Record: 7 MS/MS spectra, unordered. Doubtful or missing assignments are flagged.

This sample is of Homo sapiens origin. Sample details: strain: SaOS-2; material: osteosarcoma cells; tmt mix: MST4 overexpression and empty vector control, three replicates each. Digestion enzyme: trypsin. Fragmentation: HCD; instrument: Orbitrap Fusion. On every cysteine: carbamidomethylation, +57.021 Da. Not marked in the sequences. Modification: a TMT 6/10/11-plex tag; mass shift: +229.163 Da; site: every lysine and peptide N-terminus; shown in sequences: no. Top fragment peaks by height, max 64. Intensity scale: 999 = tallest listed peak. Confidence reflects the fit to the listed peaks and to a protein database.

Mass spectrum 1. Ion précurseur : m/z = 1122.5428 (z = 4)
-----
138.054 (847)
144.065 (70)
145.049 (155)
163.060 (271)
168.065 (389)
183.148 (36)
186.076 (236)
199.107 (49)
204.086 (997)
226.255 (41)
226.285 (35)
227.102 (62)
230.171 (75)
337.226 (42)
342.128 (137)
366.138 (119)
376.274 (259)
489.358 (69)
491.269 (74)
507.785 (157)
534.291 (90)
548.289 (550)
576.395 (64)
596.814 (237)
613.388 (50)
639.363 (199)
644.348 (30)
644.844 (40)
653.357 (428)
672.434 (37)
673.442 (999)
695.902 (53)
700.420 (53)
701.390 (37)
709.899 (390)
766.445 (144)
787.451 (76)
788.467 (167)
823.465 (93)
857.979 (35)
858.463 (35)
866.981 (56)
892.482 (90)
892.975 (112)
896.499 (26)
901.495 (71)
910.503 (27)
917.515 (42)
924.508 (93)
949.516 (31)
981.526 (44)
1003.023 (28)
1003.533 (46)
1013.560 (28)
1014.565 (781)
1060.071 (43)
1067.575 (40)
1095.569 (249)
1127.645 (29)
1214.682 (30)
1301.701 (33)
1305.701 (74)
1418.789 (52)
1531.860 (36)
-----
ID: not identified
Precursor neutral mass: 4486.142 Da

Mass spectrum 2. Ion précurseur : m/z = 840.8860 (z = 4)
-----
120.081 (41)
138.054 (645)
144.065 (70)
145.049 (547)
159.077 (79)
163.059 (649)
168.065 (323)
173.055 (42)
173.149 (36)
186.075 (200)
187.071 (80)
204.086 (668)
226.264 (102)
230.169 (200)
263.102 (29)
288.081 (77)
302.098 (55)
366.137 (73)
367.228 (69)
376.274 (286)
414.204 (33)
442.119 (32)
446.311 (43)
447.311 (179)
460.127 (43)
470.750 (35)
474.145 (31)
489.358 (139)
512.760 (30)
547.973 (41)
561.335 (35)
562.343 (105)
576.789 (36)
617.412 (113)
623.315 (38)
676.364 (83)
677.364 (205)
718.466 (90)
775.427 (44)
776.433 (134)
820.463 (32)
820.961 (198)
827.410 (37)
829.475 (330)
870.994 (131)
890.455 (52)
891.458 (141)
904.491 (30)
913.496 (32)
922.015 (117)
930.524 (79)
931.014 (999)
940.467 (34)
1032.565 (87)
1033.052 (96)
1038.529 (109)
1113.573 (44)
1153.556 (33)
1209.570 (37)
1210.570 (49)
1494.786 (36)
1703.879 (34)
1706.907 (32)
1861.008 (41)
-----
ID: HTNMN(HexNAc2Hex8)LTQLK, 90%
Mass error: -1.5 ppm | Share of listed intensity explained: 53% | Cleavages seen: 6 of 9 | Precursor neutral mass: 3359.515 Da
Peak identities:
- 931.014: Y1(2+)
- 204.086: HexNAc oxonium
- 138.054: HexNAc fragment oxonium
- 829.475: Y0(2+)
- 168.065: HexNAc-2H2O oxonium
- 376.274: y1
- 230.169: cleaved tag
- 186.075: HexNAc-H2O oxonium
- 489.358: y2
- 617.412: y3
- 718.466: y4
- 1032.565: Y2(2+)
- 366.137: HexHexNAc oxonium
- 144.065: HexNAc fragment oxonium
- 367.228: b1
- 1113.573: Y3(2+)
- 1861.008: Y1
- 827.410: b5
- 576.789: b8-17(2+)
- 470.750: b6(2+)
- 414.204: b5(2+)
- 512.760: b7-17(2+)

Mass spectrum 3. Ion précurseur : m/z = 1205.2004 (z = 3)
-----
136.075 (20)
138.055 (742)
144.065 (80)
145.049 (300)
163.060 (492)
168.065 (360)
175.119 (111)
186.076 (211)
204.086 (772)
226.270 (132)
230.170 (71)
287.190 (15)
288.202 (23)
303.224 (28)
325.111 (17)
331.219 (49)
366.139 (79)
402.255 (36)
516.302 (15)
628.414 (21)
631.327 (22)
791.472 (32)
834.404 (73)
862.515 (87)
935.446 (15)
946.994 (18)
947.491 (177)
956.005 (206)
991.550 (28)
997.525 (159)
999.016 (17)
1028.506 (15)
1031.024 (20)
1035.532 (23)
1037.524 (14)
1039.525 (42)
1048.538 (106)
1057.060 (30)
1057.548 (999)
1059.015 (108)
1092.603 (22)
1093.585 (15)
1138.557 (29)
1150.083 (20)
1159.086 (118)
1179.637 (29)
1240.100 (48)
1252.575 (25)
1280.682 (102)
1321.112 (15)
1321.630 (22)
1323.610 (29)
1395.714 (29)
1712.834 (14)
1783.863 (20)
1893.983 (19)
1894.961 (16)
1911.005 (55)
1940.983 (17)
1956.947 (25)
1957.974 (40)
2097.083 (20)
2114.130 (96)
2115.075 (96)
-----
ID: TAN(HexNAc2Hex8)DTSTEAYNLLLR, 90%
Mass error: +0.9 ppm | Share of listed intensity explained: 66% | Cleavages seen: 12 of 14 | Precursor neutral mass: 3612.579 Da
Peak identities:
- 1057.548: Y1(2+)
- 204.086: HexNAc oxonium
- 138.055: HexNAc fragment oxonium
- 168.065: HexNAc-2H2O oxonium
- 186.076: HexNAc-H2O oxonium
- 956.005: Y0(2+)
- 1159.086: Y2(2+)
- 175.119: y1
- 1280.682: y11
- 862.515: y7
- 144.065: HexNAc fragment oxonium
- 366.139: HexHexNAc oxonium
- 230.170: cleaved tag
- 1911.005: Y0
- 331.219: b1
- 1240.100: Y3(2+)
- 402.255: b2
- 791.472: y6
- 1395.714: y12
- 1179.637: y10
- 303.224: a1
- 991.550: y8
- 288.202: y2
- 631.327: b4
- 1092.603: y9
- 628.414: y5
- 136.075: immonium Y
- 516.302: b3

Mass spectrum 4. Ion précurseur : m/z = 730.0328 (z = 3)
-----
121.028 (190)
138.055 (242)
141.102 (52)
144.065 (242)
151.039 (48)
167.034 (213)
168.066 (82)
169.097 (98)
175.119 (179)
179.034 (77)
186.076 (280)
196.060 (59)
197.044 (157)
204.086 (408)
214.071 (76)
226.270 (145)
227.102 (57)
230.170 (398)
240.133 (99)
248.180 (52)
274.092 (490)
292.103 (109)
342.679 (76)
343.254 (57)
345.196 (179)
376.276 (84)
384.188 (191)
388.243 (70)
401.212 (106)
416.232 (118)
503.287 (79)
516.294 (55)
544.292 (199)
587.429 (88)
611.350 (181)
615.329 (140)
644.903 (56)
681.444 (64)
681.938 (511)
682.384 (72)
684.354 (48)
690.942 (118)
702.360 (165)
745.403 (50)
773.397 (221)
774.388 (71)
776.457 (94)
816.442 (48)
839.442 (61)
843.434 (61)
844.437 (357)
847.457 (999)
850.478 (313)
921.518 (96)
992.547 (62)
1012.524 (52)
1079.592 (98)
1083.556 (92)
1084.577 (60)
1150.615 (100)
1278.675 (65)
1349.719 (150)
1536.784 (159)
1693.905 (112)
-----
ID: DAQAS(O-HexNAc1NeuAc1)AAPAAPLPER, 90%
Mass error: +0.9 ppm | Share of listed intensity explained: 73% | Cleavages seen: 11 of 14 | Precursor neutral mass: 2187.077 Da
Peak identities:
- 847.457: Y0(2+)
- 274.092: NeuAc-H2O oxonium
- 204.086: HexNAc oxonium
- 230.170: cleaved tag
- 844.437: b7
- 850.478: y8
- 186.076: HexNAc-H2O oxonium
- 144.065: HexNAc fragment oxonium
- 138.055: HexNAc fragment oxonium
- 773.397: b6
- 544.292: b3
- 384.188: y3-17
- 611.350: y5
- 175.119: y1
- 345.196: b1
- 702.360: b5
- 1349.719: y14
- 615.329: b4
- 416.232: b2
- 1693.905: Y0
- 292.103: NeuAc oxonium
- 401.212: y3
- 1150.615: y12
- 240.133: AAP internal
- 1079.592: y11
- 169.097: AP internal
- 921.518: y9
- 1083.556: b10
- 168.066: HexNAc-2H2O oxonium
- 682.384: y6
- 388.243: a2
- 1278.675: y13
- 992.547: y10
- 227.102: PE internal
- 516.294: a3
- 1012.524: b9
- 141.102: AP-28 internal
- 745.403: a6
- 684.354: b5-18
- 816.442: a7

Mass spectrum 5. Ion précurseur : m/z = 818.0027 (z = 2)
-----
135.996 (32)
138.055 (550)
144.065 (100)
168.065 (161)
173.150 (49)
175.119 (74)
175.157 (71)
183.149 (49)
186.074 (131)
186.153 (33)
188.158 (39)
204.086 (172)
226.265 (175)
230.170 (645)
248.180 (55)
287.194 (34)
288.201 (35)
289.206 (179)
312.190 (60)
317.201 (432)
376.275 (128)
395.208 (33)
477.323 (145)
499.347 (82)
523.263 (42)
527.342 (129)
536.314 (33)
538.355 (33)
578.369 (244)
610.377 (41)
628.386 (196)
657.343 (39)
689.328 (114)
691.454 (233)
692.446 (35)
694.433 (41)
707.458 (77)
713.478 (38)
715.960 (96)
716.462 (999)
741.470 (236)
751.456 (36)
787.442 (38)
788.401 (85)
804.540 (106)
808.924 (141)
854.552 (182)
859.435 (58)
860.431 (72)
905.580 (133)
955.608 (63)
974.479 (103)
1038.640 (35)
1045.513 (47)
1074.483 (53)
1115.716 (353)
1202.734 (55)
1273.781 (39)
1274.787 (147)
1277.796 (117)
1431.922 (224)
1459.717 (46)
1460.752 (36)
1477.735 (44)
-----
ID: SPITIITTK and O-linked sugar of composition HexNAc1 (+203.079 Da), position not fixed by the fragments, 90%
Precursor neutral mass: 1633.991 Da
Peak identities:
- 716.462: Y0(2+)
- 230.170: cleaved tag
- 138.055: HexNAc fragment oxonium
- 317.201: b1
- 1115.716: y8
- 578.369: y3
- 741.470: b5
- 691.454: y4
- 1431.922: Y0
- 628.386: b4
- 854.552: b6
- 289.206: a1
- 204.086: HexNAc oxonium
- 168.065: HexNAc-2H2O oxonium
- 477.323: y2
- 905.580: y6
- 186.074: HexNAc-H2O oxonium
- 527.342: b3
- 376.275: y1
- 804.540: y5
- 144.065: HexNAc fragment oxonium
- 499.347: a3
- 955.608: b7
- 312.190: PIT internal
- 610.377: b4-18
- 713.478: a5
- 1038.640: b8-18
- 538.355: PITII internal

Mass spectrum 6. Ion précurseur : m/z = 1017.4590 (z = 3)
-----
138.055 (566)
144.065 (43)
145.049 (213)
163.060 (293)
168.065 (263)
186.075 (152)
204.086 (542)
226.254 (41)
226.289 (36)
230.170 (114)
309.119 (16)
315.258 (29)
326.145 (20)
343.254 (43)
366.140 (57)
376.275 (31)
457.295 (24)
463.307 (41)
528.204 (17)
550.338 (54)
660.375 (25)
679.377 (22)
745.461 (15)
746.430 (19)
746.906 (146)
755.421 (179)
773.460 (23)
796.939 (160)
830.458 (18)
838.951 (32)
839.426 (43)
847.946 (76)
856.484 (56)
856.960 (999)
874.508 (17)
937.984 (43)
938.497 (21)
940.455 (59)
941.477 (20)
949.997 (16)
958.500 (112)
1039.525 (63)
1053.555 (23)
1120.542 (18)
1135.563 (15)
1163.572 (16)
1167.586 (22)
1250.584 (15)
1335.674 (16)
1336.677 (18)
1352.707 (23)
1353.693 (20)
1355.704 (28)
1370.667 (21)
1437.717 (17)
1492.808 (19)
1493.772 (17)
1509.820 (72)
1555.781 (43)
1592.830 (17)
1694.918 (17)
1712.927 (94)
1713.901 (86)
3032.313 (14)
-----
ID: LN(HexNAc2Hex7)ITCESSK, 90%
Mass error: -0.3 ppm | Share of listed intensity explained: 68% | Cleavages seen: 8 of 8 | Precursor neutral mass: 3049.355 Da
Peak identities:
- 856.960: Y1(2+)
- 138.055: HexNAc fragment oxonium
- 204.086: HexNAc oxonium
- 168.065: HexNAc-2H2O oxonium
- 755.421: Y0(2+)
- 186.075: HexNAc-H2O oxonium
- 230.170: cleaved tag
- 958.500: Y2(2+)
- 1712.927: Y1
- 1509.820: Y0
- 1039.525: Y3(2+)
- 940.455: y6
- 366.140: HexHexNAc oxonium
- 550.338: y3
- 343.254: b1
- 144.065: HexNAc fragment oxonium
- 839.426: y5
- 463.307: y2
- 376.275: y1
- 315.258: a1
- 457.295: b2
- 1053.555: y7
- 1167.586: y8
- 679.377: y4
- 1120.542: Y4(2+)

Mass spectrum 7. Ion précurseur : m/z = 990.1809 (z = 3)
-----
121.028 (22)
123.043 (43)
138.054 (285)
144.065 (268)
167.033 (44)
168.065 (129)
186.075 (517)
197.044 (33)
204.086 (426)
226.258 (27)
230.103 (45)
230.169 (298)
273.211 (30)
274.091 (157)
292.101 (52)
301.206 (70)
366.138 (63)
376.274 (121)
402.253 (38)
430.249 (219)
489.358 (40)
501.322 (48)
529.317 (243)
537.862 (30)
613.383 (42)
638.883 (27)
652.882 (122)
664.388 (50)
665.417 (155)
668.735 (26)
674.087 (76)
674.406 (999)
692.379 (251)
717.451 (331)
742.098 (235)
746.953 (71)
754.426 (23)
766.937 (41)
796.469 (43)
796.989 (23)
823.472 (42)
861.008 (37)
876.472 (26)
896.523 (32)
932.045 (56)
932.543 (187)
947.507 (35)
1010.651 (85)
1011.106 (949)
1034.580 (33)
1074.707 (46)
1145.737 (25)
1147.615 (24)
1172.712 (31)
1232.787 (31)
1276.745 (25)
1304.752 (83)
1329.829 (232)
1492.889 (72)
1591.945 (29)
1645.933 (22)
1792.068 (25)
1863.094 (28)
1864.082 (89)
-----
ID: AEVYPS(O-HexNAc1Hex1NeuAc2)AKPMIK, 90%
Mass error: -0.7 ppm | Share of listed intensity explained: 87% | Cleavages seen: 10 of 11 | Precursor neutral mass: 2967.521 Da
Peak identities:
- 674.406: Y0(3+)
- 1011.106: Y0(2+)
- 186.075: HexNAc-H2O oxonium
- 204.086: HexNAc oxonium
- 717.451: y4
- 230.169: cleaved tag
- 138.054: HexNAc fragment oxonium
- 144.065: HexNAc fragment oxonium
- 692.379: b4
- 529.317: b3
- 742.098: Y1(3+)
- 1329.829: y8
- 430.249: b2
- 274.091: NeuAc-H2O oxonium
- 665.417: y8(2+)
- 168.065: HexNAc-2H2O oxonium
- 652.882: b8(2+)
- 376.274: y1
- 1304.752: b8
- 1492.889: y9
- 746.953: y9(2+)
- 301.206: b1
- 366.138: HexHexNAc oxonium
- 292.101: NeuAc oxonium
- 664.388: a4
- 501.322: a3
- 1074.707: y5
- 823.472: b11(2+)
- 613.383: PSAK internal
- 766.937: b10(2+)
- 489.358: y2
- 402.253: a2
- 861.008: y11(2+)
- 947.507: b7
- 1232.787: y7
- 273.211: a1
- 537.862: y5(2+)
- 1591.945: y10
- 876.472: b6
- 1145.737: y6
- 1645.933: b11